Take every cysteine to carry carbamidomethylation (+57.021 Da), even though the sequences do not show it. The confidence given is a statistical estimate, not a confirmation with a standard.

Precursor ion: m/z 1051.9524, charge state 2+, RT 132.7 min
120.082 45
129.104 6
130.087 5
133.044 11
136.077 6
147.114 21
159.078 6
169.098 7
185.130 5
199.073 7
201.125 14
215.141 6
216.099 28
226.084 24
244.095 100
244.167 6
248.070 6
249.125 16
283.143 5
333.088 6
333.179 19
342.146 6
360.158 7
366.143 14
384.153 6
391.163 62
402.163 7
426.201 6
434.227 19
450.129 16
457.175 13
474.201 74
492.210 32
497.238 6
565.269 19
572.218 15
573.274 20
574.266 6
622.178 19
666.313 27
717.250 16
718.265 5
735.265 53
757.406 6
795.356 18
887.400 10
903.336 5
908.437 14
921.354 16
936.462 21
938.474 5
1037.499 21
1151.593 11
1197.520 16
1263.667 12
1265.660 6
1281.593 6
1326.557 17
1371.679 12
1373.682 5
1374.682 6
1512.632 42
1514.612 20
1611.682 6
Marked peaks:
imm. F 120.08
y1-H2O 129.10
y1-NH3 130.09
imm. C(cam) 133.04
y1 147.11
int TG 159.08
int TV 201.13
a2 216.10
b2-H2O 226.08
b2 244.10
int FT 249.13
y3 333.18
b3 391.16
y4 434.23
b4-H2O 474.20
b4 492.21
y5 565.27
b5-H2O 573.27
y6 666.31
y7 795.36
y8 908.44
y9 1037.50
y10 1197.52
y11 1326.56
y13 1512.63
y14 1611.68
Leading candidate: NEFTVGEECELETMTGEK
Chance of being right: 0.99
Next best: n/a
Bonds covered: 14 of 17; Protein: Fatty acid-binding protein, liver (FABP1, P07148); Organism: Homo sapiens; Precursor neutral mass: 2101.890 Da; Order not fixed by the main ion series: N1-E2, G6-E7, G16-E17

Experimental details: In terms of species, the sample is from Homo sapiens. Dissociation method: HCD.